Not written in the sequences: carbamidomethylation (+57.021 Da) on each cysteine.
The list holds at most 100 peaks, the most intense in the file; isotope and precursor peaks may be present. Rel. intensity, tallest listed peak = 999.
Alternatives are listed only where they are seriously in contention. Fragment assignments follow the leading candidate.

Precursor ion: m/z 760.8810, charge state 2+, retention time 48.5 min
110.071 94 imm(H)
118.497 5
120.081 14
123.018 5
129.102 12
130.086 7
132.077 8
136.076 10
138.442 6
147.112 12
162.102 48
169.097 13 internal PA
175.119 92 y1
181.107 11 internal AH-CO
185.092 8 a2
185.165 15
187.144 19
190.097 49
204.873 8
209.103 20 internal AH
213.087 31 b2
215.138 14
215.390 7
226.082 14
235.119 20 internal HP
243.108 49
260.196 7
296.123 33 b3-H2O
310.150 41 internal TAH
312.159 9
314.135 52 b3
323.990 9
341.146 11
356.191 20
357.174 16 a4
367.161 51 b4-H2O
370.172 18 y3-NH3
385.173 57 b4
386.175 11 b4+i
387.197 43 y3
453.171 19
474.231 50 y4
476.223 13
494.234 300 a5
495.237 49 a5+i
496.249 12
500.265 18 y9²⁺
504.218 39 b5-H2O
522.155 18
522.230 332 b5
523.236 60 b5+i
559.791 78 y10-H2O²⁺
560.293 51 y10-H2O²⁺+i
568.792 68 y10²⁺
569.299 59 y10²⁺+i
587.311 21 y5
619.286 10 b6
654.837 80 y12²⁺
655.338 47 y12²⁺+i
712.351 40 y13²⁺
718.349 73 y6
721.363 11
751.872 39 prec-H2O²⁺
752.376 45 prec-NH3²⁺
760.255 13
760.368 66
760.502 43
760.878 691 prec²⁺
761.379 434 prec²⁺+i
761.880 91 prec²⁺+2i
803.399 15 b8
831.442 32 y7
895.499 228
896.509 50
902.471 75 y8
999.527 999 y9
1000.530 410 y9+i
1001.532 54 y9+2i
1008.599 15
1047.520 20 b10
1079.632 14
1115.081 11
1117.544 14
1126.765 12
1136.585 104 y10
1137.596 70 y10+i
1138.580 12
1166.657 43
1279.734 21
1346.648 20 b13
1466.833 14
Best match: PDTAHPALMLSPDR (almost certain, 99%)
Mods: none | Elemental formula: C65H105N19O21S | Precursor error: +1.4 ppm | Matched intensity: 84% | Source protein: E3 ubiquitin-protein ligase TRIM41 (TRIM41, Q8WV44) | Neutral mass: 1519.747 Da

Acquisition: The material is from Homo sapiens. Fragmentation type: HCD.